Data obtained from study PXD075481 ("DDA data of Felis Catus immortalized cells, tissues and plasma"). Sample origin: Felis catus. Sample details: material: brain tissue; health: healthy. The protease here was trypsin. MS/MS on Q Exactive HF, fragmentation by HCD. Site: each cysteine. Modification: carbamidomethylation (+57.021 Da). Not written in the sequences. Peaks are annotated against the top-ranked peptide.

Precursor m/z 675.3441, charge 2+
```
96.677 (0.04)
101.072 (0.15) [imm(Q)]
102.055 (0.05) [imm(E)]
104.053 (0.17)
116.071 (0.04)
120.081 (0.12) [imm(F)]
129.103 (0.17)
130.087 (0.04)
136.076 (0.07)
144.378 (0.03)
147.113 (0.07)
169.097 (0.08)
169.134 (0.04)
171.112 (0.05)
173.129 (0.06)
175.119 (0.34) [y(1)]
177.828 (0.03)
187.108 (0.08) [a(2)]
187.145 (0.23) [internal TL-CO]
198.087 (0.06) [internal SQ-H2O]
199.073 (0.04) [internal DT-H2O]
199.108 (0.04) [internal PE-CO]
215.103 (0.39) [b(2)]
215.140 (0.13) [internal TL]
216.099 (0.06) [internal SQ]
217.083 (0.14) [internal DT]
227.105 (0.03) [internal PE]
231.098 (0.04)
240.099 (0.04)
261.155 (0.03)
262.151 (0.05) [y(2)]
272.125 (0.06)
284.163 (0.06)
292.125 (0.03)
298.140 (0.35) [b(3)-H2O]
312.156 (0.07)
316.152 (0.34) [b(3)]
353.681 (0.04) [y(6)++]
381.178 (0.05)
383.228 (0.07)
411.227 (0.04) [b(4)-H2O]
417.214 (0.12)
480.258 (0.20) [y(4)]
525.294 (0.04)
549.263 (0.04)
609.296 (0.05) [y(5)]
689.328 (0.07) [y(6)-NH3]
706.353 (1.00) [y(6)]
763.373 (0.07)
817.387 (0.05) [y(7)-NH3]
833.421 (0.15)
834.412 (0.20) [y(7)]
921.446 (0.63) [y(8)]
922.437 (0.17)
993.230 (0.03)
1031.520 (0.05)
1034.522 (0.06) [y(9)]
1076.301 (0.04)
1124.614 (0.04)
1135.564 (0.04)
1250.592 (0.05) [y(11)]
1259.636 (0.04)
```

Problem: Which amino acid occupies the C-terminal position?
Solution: Arginine (R).

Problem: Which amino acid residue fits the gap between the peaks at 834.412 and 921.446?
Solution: Subtraction gives 87.034, which matches the residue mass of serine (S) (87.032).

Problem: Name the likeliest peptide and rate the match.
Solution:
1) VDTLSQPEAFSR: 99%

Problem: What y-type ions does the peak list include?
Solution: y1, y2, y4, y5, y6, y7, y8, y9 and y11.

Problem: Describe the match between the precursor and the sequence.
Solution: Calc. m/z 675.3384, error +8.4 ppm.

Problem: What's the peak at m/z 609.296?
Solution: m/z 609.296 represents y(5), namely the last 5 residues (EAFSR), charge 1+.